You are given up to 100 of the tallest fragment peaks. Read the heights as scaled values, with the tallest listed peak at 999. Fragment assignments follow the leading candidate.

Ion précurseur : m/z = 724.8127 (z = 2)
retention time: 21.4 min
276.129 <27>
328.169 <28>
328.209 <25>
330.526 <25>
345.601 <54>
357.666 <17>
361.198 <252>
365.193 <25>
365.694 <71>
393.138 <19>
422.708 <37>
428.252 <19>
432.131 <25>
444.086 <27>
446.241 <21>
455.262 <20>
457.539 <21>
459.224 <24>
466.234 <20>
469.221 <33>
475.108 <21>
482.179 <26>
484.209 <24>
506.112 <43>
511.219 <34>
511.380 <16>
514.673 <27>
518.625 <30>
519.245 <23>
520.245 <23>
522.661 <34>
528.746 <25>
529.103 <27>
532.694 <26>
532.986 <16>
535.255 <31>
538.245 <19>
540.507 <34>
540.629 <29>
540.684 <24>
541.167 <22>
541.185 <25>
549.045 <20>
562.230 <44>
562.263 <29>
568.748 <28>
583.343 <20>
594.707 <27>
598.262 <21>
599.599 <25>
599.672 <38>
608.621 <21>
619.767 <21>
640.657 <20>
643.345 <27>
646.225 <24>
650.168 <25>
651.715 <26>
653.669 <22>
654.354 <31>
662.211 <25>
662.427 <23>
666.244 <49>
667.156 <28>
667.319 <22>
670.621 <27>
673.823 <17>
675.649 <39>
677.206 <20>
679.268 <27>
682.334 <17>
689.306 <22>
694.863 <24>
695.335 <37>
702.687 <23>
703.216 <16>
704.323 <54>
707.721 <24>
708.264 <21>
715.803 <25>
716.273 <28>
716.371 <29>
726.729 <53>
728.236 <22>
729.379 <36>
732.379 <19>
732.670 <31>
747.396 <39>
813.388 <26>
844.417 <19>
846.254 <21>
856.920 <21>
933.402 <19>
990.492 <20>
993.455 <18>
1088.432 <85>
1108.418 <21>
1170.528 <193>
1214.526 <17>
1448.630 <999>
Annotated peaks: 361.198 y(2) | 365.193 y(5)^2+ | 393.138 b(3) | 422.708 y(6)^2+ | 528.746 y(8)^2+ | 703.216 b(6)-17 | 715.803 precursor-18^2+ | 729.379 y(5) | 1088.432 b(9) | 1170.528 y(9)
Match: YDNPDDRPDWR
Assignment confidence: secure
Mods: none
Theoretical neutral mass: 1447.6117 Da
Bond coverage: 5 of 10
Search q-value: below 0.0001
Neutral mass: 1447.611 Da

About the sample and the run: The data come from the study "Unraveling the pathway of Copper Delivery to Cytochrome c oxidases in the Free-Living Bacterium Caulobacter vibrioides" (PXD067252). Derived from Caulobacter vibrioides NA1000. Sample details: strain: NA1000; material: whole cells. Peptides were generated by digestion with trypsin. Run on timsTOF Pro.